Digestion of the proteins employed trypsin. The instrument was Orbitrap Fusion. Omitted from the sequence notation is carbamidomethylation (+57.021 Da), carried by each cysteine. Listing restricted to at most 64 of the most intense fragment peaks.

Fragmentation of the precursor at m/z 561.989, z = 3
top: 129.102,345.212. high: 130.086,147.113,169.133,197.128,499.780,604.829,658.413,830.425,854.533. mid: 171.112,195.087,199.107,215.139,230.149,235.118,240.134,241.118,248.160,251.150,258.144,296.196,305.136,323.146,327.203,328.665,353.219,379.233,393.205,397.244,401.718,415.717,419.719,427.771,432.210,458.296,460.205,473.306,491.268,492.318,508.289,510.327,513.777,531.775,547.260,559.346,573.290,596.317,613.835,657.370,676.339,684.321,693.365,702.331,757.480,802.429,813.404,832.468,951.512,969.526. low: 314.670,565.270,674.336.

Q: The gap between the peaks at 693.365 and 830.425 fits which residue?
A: Observed 137.060, residue mass 137.059, matched to histidine (H).

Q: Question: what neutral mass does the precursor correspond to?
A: That works out to 1682.945 Da: (m/z − 1.00728) × 3.

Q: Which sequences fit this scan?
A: {"KEIHGQHPVVTLPTK": "secure, 99%"}

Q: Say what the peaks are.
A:
- y1 +K, 147.113
- y2 +T, 248.160
- y3 +P, 345.212
- y4 +L, 458.296
- y5 +T, 559.346
- y6 +V, 658.413
- y7 +V, 757.480
- y8 +P, 854.533
- y8++, 427.771
- y12++, 657.370
- b2 +KE, 258.144
- b4 +IH, 508.289
- b6 +GQ, 693.365
- b7 +H, 830.425
- b7++, 415.717
- b9++ +PV, 513.777
- b11++ +VT, 613.835
- y1-H2O, 129.102
- y1-NH3, 130.086
- y3-H2O, 327.203
- b2-H2O, 240.134
- b2-NH3, 241.118
- b3-H2O, 353.219
- b6-NH3, 676.339
- b7-NH3, 813.404
- b11-H2O++, 604.829
- a2, 230.149
- a7, 802.429
- int PV-CO, 169.133
- int PT-CO, 171.112
- int HG, 195.087
- int PV, 197.128
- int PT, 199.107
- int TL, 215.139
- int HP, 235.118
- int IH, 251.150
- int PVV, 296.196
- int HGQ, 323.146
- int PVVT, 397.244
- int HGQH, 460.205
- int PVVTL, 510.327

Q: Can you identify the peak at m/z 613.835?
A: The peak at m/z 613.835 is b11++: the first 11 residues (KEIHGQHPVVT), charge 2+.

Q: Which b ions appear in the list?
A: b2, b4, b6, b7, b9 and b11.